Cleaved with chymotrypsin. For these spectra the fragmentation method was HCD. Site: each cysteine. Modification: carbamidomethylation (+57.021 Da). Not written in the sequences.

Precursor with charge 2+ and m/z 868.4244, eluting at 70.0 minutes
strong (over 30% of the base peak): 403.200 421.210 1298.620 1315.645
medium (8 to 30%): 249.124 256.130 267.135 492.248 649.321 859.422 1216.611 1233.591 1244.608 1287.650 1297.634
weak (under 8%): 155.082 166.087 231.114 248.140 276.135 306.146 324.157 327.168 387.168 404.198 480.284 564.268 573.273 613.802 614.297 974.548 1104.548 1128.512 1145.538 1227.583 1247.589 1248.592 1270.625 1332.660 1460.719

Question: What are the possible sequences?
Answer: QFQVEDRAGNVAPGTF (prob. 0.99)

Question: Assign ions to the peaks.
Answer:
155.082: PG internal
166.087: y1
248.140: a2
249.124: y2-H2O
256.130: PGT internal
267.135: y2
276.135: b2
306.146: y3-H2O
324.157: y3
327.168: APGT internal
387.168: b3-NH3
403.200: y4-H2O
404.198: b3
421.210: y4
492.248: y5
564.268: b10-H2O 2+
573.273: b10 2+
613.802: b11-H2O 2+
614.297: b5-H2O
649.321: b12-H2O 2+
859.422: prec-H2O 2+
1104.548: y11
1128.512: b10-NH3
1145.538: b10
1216.611: a11
1227.583: b11-NH3
1233.591: y12
1244.608: b11
1287.650: a12
1297.634: b12-H2O
1298.620: b12-NH3
1315.645: b12
1332.660: y13
1460.719: y14

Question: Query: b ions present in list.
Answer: b2, b3, b10, b11 and b12.

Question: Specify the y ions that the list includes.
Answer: y1, y2, y3, y4, y5, y11, y12, y13 and y14.